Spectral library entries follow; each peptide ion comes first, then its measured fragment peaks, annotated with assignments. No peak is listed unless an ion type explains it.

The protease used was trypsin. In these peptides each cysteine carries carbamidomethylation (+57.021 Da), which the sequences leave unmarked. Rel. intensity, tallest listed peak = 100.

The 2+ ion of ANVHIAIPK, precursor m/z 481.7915
147.113 55 y(1)
186.091 66 b(2)
226.160 30 y(2)-18
244.172 86 y(2)
285.151 24 b(3)
350.219 39 int(VHI)
394.221 55 a(4)
422.219 100 b(4)
541.377 32 y(5)
606.344 78 b(6)
Certainty: 0.98